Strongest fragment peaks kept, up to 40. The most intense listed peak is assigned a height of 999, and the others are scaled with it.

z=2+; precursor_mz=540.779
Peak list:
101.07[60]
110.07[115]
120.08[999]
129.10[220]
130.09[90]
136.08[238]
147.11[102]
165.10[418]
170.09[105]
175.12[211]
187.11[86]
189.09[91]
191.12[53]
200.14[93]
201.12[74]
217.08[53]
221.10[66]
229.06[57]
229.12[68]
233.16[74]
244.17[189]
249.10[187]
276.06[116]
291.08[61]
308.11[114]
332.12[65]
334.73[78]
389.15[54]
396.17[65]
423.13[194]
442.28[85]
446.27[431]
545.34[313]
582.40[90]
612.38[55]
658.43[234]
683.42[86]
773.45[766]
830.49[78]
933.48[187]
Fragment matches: y1 +R at 175.12, y4 +GIT at 446.27, y5 +V at 545.34, y6 +L at 658.43, y7 +D at 773.45, y8 +C(+57.02) at 933.48, b2 +FC(+57.02) at 308.11, b3 +D at 423.13, internal-DL-CO at 201.12, internal-DL at 229.12, internal-C(+57.02)D at 276.06, internal-C(+57.02)DL at 389.15, F immonium at 120.08
Suggested sequence: FC(+57.02)DLVGITR
Posterior probability: 99%
Elemental formula: C47H77N13O14S; Residues the ladder does not order: G6-T8

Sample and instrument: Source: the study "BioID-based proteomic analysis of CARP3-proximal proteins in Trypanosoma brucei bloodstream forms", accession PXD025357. Source species: Trypanosoma brucei. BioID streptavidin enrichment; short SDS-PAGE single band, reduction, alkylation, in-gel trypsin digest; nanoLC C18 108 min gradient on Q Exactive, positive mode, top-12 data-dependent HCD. Experimental condition: material: cells; time: bloodstream form. Enzymatic digestion was performed using trypsin. Measured on Q Exactive. Multiply charged fragments may be listed at their singly charged m/z, since the data were charge-deconvoluted.